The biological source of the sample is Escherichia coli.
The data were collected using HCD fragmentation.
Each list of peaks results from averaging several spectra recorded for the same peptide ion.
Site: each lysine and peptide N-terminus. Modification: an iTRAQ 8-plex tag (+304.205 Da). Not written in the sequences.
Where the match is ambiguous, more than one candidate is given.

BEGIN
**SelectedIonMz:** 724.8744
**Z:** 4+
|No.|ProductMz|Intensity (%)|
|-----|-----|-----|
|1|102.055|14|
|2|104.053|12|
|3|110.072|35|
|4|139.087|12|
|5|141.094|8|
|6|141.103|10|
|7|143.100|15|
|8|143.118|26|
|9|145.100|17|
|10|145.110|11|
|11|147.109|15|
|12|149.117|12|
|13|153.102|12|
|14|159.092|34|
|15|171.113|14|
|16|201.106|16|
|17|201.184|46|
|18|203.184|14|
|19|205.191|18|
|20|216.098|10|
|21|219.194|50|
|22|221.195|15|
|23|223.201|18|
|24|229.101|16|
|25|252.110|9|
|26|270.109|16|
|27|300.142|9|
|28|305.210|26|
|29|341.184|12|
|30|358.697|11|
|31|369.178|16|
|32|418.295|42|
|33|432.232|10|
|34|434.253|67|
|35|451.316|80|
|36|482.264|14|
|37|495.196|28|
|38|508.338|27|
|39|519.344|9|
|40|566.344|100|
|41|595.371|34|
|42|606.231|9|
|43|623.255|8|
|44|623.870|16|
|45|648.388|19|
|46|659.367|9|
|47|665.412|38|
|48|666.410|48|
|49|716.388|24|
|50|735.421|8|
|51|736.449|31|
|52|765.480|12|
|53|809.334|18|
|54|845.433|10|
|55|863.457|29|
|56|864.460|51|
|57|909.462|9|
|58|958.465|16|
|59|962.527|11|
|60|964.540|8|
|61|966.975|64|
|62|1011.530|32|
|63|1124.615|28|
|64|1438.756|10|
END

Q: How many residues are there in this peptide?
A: It has 19 residues.

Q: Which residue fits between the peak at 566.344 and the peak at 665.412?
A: The distance between the peaks is 99.068, which fits the residue mass of valine (V), 99.068.

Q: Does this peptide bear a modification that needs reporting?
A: None.

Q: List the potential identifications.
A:
* ITESEFLWQHNQDPMAVDK	confident, 99%

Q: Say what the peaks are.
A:
E immonium 102.055
M immonium 104.053
H immonium 110.072
AV-CO internal 143.118
W immonium 159.092
AV internal 171.113
PM-CO internal 201.106
PM internal 229.101
HN internal 252.110
PMA internal 300.142
whole tag 305.210
b_1 418.295
y_5++ 434.253
y_1 451.316
HNQD internal 495.196
b_2 519.344
y_2 566.344
b_3 648.388
y_3 665.412
b_4 735.421
y_4 736.449
b_11++ 845.433
b_5 864.460
b_12++ 909.462
b_13-NH3++ 958.465
y_6 964.540
b_13++ 966.975
b_6 1011.530
b_7 1124.615
b_9 1438.756

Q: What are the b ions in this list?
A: b1, b2, b3, b4, b5, b6, b7, b9, b11, b12 and b13.